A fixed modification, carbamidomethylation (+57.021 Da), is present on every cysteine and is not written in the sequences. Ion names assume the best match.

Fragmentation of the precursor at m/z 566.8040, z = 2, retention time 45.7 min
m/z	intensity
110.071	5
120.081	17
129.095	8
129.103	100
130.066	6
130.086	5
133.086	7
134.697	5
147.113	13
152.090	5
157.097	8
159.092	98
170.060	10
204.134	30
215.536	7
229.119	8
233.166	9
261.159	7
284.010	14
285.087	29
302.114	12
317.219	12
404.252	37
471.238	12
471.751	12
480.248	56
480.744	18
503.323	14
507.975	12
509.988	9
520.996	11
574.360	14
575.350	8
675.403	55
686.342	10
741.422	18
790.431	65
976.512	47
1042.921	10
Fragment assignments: y1 at 147.113, y2 at 204.134, y3 at 317.219, y4 at 404.252, y5 at 503.323, y6 at 574.360, y7 at 675.403, y8 at 790.431, y9 at 976.512, b2 at 157.097, y1-NH3 at 130.086, y9-NH3²⁺ at 480.248, a2 at 129.103, int. WD at 302.114, immonium W at 159.092
Peptide call: GVWDTAVSLGK
ID confidence: almost certain, 99%
Molecular formula: C51H81N13O16; Mass error: +0.9 ppm; Explained intensity: 69%; Species: Homo sapiens; Neutral mass: 1131.593 Da

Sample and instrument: Sample organism: Homo sapiens. How were the ions fragmented? By HCD.